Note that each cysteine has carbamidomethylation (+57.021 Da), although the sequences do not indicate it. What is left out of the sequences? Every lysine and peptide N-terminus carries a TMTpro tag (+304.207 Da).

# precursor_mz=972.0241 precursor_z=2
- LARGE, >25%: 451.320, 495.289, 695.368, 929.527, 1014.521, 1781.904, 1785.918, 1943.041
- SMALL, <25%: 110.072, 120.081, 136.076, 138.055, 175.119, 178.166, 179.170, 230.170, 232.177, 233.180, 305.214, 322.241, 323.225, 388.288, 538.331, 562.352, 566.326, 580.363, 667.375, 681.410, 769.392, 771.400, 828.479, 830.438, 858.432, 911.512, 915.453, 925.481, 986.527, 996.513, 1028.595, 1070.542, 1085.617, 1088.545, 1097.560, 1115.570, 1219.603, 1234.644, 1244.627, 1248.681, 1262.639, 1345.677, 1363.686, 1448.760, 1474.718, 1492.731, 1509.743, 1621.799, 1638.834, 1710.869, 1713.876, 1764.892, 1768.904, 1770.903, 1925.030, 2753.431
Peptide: W(kyn)AEYGVTFTEK, highly likely, 90%
Chemical formula: C78[13C]14H137N15[15N]4O26 | Monoisotopic mass: 1942.0333 Da | Error: +0.2 ppm | Bonds covered: 10 of 10 | Protein: Non-selective voltage-gated ion channel VDAC2 (VDAC2, A0A9F2WI89) | Protein's organism: Python bivittatus
Peaks accounted for: {"120.081": "immonium F", "136.076": "immonium Y", "305.214": "intact tag", "451.320": "y1", "495.289": "b1", "538.331": "a2", "562.352": "y2-H2O", "566.326": "b2", "580.363": "y2", "667.375": "a3", "681.410": "y3", "695.368": "b3", "828.479": "y4", "830.438": "a4", "858.432": "b4", "911.512": "y5-H2O", "915.453": "b5", "929.527": "y5", "986.527": "a6", "996.513": "b6-H2O", "1014.521": "b6", "1028.595": "y6", "1085.617": "y7", "1097.560": "b7-H2O", "1115.570": "b7", "1234.644": "a8", "1244.627": "b8-H2O", "1248.681": "y8", "1262.639": "b8", "1345.677": "b9-H2O", "1363.686": "b9", "1448.760": "y10", "1474.718": "b10-H2O", "1492.731": "b10", "1943.041": "precursor"}

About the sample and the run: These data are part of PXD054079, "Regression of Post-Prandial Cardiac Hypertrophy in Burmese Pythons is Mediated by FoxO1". The origin of the sample is Python bivittatus. Recorded for this sample: material: heart ventricle tissue; mixed: pooled feeding timepoints (TMT multiplex). Protein digestion was performed with trypsin. Recorded on Q Exactive HF-X. Multiply charged fragments may be listed at their singly charged m/z, since the data were charge-deconvoluted.